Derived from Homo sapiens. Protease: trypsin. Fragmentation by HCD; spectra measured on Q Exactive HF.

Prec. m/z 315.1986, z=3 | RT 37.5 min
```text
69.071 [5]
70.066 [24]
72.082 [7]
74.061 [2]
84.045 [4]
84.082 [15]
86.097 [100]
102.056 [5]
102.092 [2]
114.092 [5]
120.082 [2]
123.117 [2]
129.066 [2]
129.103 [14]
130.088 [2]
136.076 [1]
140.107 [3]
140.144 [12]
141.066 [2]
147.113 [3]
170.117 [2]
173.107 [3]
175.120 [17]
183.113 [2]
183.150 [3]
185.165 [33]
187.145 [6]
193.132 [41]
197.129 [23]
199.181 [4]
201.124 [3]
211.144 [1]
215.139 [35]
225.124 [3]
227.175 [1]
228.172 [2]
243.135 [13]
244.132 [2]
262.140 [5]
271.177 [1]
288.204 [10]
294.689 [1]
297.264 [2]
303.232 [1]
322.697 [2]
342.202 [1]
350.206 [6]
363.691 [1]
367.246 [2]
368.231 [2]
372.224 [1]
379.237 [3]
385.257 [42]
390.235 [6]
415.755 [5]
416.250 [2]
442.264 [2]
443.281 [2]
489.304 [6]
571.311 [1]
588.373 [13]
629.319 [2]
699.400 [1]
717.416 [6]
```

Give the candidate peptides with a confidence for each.
ILEVVKDK
Match confidence: 99%

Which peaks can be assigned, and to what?
72.082 -> imm(V), 74.061 -> y(1)++, 84.045 -> imm(E-H2O), 84.082 -> imm(K-NH3), 86.097 -> imm(L/I), 102.056 -> imm(E), 129.103 -> y(1)-H2O, 130.088 -> y(1)-NH3, 147.113 -> y(1), 199.181 -> a(2), 227.175 -> b(2), 244.132 -> y(2)-H2O, 262.140 -> y(2), 294.689 -> y(5)++, 342.202 -> int. LEV, 350.206 -> y(6)-H2O++, 372.224 -> y(3)-H2O, 390.235 -> y(3), 415.755 -> y(7)++, 442.264 -> int. VVKD, 489.304 -> y(4), 588.373 -> y(5), 699.400 -> y(6)-H2O, 717.416 -> y(6)

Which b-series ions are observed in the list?
b2.

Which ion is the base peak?
The ion imm(L/I) gives the peak at m/z 86.097; it corresponds to the immonium ion of leucine or isoleucine.